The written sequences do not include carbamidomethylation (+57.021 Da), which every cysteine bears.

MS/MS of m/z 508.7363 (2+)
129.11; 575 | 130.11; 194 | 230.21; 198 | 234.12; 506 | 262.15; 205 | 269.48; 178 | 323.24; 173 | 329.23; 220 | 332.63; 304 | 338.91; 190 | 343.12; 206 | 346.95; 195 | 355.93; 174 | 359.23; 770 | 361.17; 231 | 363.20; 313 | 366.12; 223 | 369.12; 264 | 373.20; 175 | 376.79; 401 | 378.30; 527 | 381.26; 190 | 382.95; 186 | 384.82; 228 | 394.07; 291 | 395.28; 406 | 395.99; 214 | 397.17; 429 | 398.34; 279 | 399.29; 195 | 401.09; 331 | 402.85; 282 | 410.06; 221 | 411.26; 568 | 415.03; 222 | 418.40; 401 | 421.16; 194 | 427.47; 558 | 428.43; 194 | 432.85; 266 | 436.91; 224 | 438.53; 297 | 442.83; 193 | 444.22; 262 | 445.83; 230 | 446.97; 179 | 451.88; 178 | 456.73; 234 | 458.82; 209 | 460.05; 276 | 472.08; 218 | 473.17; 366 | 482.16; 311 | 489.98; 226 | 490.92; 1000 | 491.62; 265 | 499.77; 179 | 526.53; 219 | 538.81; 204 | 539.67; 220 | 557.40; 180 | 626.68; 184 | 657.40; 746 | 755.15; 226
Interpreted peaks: 234.12 -> a2+, 262.15 -> b2+ or y2+, 359.23 -> y3+, 363.20 -> b3+, 378.30 -> y6++ or b6++, 451.88 -> y7++, 460.05 -> parent-H3PO4++, 499.77 -> parent-H2O++, 657.40 -> y6-H3PO4+ or b6-H3PO4+, 755.15 -> b6+ or y6+
Candidates, best first:
#1 NFTKS(ph)PSR | likely, 80%
#2 NFTKSPS(ph)R | unlikely, 10%
#3 NFT(ph)KSPSR | unlikely, 5%
From protein: Actin cytoskeleton-regulatory complex protein SLA1 (SLA1, P32790)
Residues: 433-440

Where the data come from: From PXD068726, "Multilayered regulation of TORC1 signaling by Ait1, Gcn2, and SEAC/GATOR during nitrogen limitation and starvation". The sample material stems from Saccharomyces cerevisiae. Enzyme used for proteolysis: trypsin. Acquired on Orbitrap Fusion Lumos. Low-resolution MS/MS; allow 0.5 m/z on fragment masses.